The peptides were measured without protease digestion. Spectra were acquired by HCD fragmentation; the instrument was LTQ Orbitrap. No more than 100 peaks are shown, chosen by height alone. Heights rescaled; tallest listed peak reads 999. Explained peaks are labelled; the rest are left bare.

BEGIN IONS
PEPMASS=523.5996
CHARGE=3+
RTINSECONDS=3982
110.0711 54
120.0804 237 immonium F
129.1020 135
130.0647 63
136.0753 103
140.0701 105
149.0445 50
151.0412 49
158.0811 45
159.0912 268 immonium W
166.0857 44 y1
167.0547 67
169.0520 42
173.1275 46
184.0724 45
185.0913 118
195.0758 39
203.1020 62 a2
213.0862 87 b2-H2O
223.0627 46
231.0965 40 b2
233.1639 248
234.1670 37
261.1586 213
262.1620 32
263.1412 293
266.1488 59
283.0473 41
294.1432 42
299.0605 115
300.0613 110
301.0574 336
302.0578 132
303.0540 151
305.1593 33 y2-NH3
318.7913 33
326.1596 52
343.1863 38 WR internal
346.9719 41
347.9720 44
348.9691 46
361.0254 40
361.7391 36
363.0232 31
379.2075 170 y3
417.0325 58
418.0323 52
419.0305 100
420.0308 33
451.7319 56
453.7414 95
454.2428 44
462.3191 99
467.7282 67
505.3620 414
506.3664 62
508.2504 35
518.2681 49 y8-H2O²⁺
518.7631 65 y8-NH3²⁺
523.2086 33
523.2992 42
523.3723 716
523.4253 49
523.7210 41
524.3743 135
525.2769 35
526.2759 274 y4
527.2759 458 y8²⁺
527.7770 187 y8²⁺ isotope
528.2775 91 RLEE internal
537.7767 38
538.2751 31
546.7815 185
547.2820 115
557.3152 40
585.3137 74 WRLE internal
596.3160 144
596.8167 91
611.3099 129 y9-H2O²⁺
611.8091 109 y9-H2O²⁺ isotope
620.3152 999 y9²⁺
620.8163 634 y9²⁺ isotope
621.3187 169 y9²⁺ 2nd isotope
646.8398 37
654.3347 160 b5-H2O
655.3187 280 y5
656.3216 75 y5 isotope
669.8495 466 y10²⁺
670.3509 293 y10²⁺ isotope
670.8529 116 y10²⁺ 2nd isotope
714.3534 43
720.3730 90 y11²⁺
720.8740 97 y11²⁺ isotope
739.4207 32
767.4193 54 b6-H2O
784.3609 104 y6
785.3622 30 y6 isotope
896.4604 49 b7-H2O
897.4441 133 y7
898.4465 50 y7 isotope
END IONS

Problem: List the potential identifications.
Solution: ETVWRLEEFGRF [99%]

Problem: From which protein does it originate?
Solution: HLA class II histocompatibility antigen, DR alpha chain (HLA-DRA, P01903), residues 65 to 76.

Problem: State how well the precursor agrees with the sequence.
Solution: The deviation from the calculated m/z of 523.6001 is -0.9 ppm.

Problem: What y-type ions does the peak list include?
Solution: y1, y3, y4, y5, y6, y7, y8, y9, y10 and y11.